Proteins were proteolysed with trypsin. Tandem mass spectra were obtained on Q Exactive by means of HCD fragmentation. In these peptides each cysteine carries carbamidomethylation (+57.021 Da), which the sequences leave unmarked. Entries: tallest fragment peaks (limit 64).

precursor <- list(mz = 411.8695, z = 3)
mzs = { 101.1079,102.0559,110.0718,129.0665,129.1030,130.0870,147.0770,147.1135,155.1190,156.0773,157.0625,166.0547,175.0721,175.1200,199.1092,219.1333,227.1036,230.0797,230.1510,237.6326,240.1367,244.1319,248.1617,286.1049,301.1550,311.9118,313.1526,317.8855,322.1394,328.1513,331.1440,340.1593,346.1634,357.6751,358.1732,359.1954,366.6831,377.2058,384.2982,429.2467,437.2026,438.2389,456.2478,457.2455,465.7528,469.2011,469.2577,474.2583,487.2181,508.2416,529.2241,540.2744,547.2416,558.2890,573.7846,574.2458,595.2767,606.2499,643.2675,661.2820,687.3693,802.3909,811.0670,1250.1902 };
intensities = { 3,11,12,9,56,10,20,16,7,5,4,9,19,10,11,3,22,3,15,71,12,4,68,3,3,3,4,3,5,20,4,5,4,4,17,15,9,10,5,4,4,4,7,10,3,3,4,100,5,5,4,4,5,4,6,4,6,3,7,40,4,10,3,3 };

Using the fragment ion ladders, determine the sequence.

The precursor ion at m/z 411.8695 carries charge 3+, so its neutral mass is 1232.587 Da.

With water plus a proton (19.018) as the starting point, the y ladder from the C-terminus reads:
y1 147.1135: +128.0957 = K
y2 248.1617: +101.0482 = T
y3 377.2058: +129.0441 = E
y4 474.2583: +97.0525 = P
y ion 687.3693: +213.1110 = a gap (could be G + R, or N + V, in either order)
y ion 802.3909: +115.0216 = D
Going from the last y ion to the whole peptide (MH+): 431.20 = a gap, not read here

Reading the b ions from the N-terminus, with a proton (1.007) as the start:
b2 175.0721: +174.0648 = maybe S + S
b ion 547.2416: +372.1695 = maybe W + W
b ion 661.2820: +114.0404 = maybe N, or G + G

b 175.0721 plus y 802.3909 differs from the neutral mass plus two protons by 257.14 = a gap (could be E + K, or R + T, in either order)
b 661.2820 plus y 474.2583 differs from the neutral mass plus two protons by 99.06 = V

Together the steps give {174.0648}{257.14}D{114.0404}VPETK, with each open stretch written as its mass.

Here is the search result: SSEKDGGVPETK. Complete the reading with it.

174.0648 Da is SS, whose residues add up to 174.064.
257.14 Da is EK, whose residues add up to 257.138.
114.0404 Da is GG, whose residues add up to 114.043.
Calculated mass 1232.588 Da; observed 1232.587 Da.

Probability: 99%
Fragment assignments:
101.1079  immonium K
102.0559  immonium E
129.1030  y1-H2O+
130.0870  y1-NH3+
147.0770  a2+
147.1135  y1+
157.0625  b2-H2O+
175.0721  b2+
199.1092  internal-PE-CO
227.1036  internal-PE
230.0797  internal-DGG
230.1510  y2-H2O+
237.6326  y4++
244.1319  internal-KD
248.1617  y2+
286.1049  b3-H2O+
322.1394  b7-H2O++
328.1513  internal-PET
331.1440  b7++
358.1732  internal-KDGG
359.1954  y3-H2O+
377.2058  y3+
456.2478  y4-H2O+
465.7528  y9++
474.2583  y4+
529.2241  b5-H2O+
547.2416  b5+
573.7846  y11++
643.2675  b7-H2O+
661.2820  b7+
687.3693  y7+
802.3909  y8+